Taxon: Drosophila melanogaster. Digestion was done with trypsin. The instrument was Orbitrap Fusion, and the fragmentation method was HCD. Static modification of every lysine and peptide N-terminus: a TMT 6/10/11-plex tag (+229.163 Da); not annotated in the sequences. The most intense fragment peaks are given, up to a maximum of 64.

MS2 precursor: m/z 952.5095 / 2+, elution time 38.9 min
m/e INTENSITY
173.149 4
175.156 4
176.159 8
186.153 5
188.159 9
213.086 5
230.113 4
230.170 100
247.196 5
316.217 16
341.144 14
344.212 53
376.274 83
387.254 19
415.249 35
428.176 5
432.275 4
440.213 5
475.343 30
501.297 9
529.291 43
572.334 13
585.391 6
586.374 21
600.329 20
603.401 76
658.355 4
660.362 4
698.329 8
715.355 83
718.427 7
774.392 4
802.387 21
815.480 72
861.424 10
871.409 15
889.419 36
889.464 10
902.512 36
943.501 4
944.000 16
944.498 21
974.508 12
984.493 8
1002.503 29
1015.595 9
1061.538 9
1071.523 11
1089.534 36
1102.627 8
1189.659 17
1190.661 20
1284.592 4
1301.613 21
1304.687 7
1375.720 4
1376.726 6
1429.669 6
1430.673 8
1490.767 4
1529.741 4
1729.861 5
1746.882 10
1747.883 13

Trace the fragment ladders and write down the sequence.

Precursor m/z 952.5095 at 2+ works out to 1903.004 Da neutral mass.

y ladder, read from the C-terminal end, beginning with water plus a proton (19.018):
y1 376.274: +357.256 = K(+229.16)
y2 475.343: +99.069 = V
y3 603.401: +128.058 = Q
y4 718.427: +115.026 = D
y5 815.480: +97.053 = P
y6 902.512: +87.032 = S
y7 1015.595: +113.083 = L/I
y8 1102.627: +87.032 = S
y9 1189.659: +87.032 = S
y10 1304.687: +115.028 = D
y11 1375.720: +71.033 = A
Going from the last y ion to the whole peptide (MH+): 528.29 = a stretch of undetermined residues

Beginning at a proton (1.007), read the b ions from the N-terminus:
b1 344.212: +343.205 = N with the terminal +229.16
b2 415.249: +71.037 = A
b3 529.291: +114.042 = N
b4 600.329: +71.038 = A
b5 715.355: +115.026 = D
b6 802.387: +87.032 = S
b7 889.419: +87.032 = S
b8 1002.503: +113.084 = L/I
b9 1089.534: +87.031 = S
b11 1301.613: +212.079 = maybe D + P; order not shown
b12 1429.669: +128.056 = Q
The last b ion falls 456.33 short of MH+ minus water, which corresponds to maybe K(+229.16) + V; order not shown

Assigned peptide NANADSSLSPDQVK, theoretical mass 1903.005 Da. The mass differences alone cannot distinguish L from I.

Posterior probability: 0.99
Annotation:
376.274: y1
475.343: y2
603.401: y3
718.427: y4
815.480: y5
902.512: y6
1015.595: y7
1102.627: y8
1189.659: y9
1304.687: y10
1375.720: y11
344.212: b1
415.249: b2
529.291: b3
600.329: b4
715.355: b5
802.387: b6
889.419: b7
1002.503: b8
1089.534: b9
1301.613: b11
1429.669: b12
585.391: y3-H2O
586.374: y3-NH3
698.329: b5-NH3
871.409: b7-H2O
984.493: b8-H2O
1071.523: b9-H2O
1284.592: b11-NH3
316.217: a1
387.254: a2
501.297: a3
572.334: a4
774.392: a6
861.424: a7
974.508: a8
1061.538: a9
943.501: p-H2O++
944.000: p-NH3++
213.086: internal PD
341.144: internal PDQ
428.176: internal SPDQ
440.213: internal PDQV
230.170: intact tag
944.498: p-NH3++ isotope
1190.661: y9 isotope
1376.726: y11 isotope
1430.673: b12 isotope